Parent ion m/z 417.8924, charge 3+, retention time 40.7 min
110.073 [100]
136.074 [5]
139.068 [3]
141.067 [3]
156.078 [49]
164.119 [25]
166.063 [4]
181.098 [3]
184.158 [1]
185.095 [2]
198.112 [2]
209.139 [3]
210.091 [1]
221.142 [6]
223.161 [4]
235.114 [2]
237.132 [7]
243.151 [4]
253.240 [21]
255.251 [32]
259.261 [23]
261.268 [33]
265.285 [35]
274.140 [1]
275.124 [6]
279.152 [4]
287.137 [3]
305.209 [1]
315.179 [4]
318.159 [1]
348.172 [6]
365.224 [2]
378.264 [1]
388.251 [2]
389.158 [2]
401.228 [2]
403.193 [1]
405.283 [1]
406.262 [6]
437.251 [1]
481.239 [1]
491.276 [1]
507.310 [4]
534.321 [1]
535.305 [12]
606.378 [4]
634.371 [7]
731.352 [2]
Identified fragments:
- y1, 156.078
- y4, 481.239
- b1, 406.262
- b2, 535.305
- b3, 634.371
- b6-H2O 2+, 491.276
- a1, 378.264
- a2, 507.310
- a3, 606.378
- Imm-H, 110.073
Top candidate: (+304.21)-TEVHVEPH [0.95]
Modifications: a TMTpro tag on the N-terminus
Formula: C49[13C]7H87N13[15N]2O17
Calculated mass: 1250.6580 Da
Error: -2.1 ppm
Bonds covered: 5 of 7
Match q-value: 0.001
Specificity: one end was not made by the enzyme

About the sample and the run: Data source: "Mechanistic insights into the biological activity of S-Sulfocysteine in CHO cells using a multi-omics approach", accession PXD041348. The sample is from Cricetulus griseus. Peptides were produced with trypsin as the protease. The instrument in this experiment was timsTOF Pro.